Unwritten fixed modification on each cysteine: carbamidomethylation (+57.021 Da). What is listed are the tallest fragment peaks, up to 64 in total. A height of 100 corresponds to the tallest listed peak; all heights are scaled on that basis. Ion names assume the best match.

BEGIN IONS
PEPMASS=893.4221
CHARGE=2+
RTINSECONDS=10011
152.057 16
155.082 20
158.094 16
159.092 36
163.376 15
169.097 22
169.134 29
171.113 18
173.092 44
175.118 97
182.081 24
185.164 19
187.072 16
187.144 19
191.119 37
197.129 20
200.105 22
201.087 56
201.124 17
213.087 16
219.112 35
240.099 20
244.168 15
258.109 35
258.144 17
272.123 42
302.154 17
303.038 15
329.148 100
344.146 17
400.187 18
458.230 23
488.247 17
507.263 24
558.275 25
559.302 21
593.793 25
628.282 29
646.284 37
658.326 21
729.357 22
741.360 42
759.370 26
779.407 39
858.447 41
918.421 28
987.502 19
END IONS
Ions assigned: 329.148: y2+; 173.092: b2+; 272.123: int(AAE); 741.360: b8-H2O+; 858.447: b9+; 646.284: b7+; 628.282: b7-H2O+; 759.370: b8+; 182.081: y1+; 458.230: b5+; 155.082: b2-H2O+; 400.187: y3+; 302.154: int(LGM)
First choice: TADGLGMLVEQAAEAFY (prob. 99%)
Modifications: none; Elemental formula: C79H120N18O27S; Theoretical neutral mass: 1784.8291 Da; Mass error: +0.3 ppm; Observed mass: 1784.830 Da

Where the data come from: organism=Cupriavidus metallidurans CH34. The sample: medium: Tris-buffered mineral salt medium with sodium gluconate. Digestion enzyme: trypsin. Spectra were recorded on Orbitrap Exploris 480 using HCD fragmentation.